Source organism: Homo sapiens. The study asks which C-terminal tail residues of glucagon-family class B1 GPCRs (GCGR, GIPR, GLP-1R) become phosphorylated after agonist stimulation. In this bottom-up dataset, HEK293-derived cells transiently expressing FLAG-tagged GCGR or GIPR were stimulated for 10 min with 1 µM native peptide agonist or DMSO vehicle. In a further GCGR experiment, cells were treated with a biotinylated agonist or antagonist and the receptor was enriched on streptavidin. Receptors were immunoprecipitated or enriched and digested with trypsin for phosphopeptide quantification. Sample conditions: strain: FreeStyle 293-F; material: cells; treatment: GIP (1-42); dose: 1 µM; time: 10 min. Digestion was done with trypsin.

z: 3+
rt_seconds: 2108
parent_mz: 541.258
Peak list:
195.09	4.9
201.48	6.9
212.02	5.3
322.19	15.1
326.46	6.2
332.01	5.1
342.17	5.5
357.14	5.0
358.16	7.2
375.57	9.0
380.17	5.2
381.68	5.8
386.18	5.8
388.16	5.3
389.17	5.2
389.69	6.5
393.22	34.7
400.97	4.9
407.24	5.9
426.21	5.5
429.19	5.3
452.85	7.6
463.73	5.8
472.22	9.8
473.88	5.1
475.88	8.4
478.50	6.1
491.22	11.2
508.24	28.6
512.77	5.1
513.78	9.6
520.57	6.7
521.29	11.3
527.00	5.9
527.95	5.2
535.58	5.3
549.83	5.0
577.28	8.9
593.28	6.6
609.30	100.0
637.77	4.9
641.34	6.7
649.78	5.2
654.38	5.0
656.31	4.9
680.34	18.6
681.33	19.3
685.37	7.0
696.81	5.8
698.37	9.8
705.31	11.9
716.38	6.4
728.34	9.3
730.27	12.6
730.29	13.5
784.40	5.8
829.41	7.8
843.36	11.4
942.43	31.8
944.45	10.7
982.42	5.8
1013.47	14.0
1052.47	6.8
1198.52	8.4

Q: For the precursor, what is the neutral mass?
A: It is 1620.752 Da, since (m/z − 1.00728) × 3 gives that value.

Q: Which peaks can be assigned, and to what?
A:
  195.09 GH internal
  322.19 y2
  389.17 y7-H2O++
  393.22 y3
  407.24 b4
  429.19 GHYA internal
  491.22 y9++
  508.24 y4
  535.58 prec-NH3+++
  609.30 y5
  641.34 b6
  680.34 y6
  698.37 b7
  705.31 y13++
  942.43 b9
  1013.47 b10
  1052.47 y10
  1198.52 y11-NH3

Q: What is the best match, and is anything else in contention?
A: VIGHYAGEDATDAFR
Probability correct: 0.99
Other contenders: nothing close

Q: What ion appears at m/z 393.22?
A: Peak at m/z 393.22, assigned y3: the last 3 residues (AFR), charge 1+.